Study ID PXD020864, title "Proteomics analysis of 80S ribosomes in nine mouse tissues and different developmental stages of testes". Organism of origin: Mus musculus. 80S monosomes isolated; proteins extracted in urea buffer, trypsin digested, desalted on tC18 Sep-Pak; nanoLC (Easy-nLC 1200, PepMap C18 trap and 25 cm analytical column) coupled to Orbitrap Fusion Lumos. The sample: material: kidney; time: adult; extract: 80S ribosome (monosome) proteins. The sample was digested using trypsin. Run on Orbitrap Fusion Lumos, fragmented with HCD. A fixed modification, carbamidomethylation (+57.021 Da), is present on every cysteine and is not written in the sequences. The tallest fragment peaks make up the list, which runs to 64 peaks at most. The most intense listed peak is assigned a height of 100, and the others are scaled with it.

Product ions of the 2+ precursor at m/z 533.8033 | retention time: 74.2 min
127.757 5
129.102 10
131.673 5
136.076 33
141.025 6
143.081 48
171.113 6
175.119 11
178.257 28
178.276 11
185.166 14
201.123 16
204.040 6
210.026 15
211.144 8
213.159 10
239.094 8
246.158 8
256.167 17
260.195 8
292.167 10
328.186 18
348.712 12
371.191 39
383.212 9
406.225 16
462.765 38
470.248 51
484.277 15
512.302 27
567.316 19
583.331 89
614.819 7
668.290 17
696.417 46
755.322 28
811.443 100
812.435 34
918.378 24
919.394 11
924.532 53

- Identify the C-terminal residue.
  That is arginine (R).

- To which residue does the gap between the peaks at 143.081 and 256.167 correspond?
  Gap 113.086: leucine or isoleucine (L/I), residue mass 113.084.

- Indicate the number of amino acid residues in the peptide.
  Number of residues: 9.

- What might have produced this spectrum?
  (carb)-VLDIISHAR
Probability correct: 0.85

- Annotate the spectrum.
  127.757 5 unknown
129.102 10 unknown
131.673 5 unknown
136.076 33 unknown
141.025 6 unknown
143.081 48 b1
171.113 6 unknown
175.119 11 y1
178.257 28 unknown
178.276 11 unknown
185.166 14 unknown
201.123 16 internal-IS
204.040 6 unknown
210.026 15 unknown
211.144 8 unknown
213.159 10 unknown
239.094 8 unknown
246.158 8 y2
256.167 17 b2
260.195 8 unknown
292.167 10 y5++
328.186 18 unknown
348.712 12 y6++
371.191 39 b3
383.212 9 y3
406.225 16 y7++
462.765 38 y8++
470.248 51 y4
484.277 15 b4
512.302 27 unknown
567.316 19 unknown
583.331 89 y5
614.819 7 unknown
668.290 17 unknown
696.417 46 y6
755.322 28 unknown
811.443 100 y7
812.435 34 unknown
918.378 24 unknown
919.394 11 unknown
924.532 53 y8

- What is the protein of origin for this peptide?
  Large ribosomal subunit protein mL37 (Mrpl37, Q921S7), residues 154 to 162.

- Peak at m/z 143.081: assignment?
  Ion b1 is the peak at m/z 143.081: the first residue (V), charge 1+.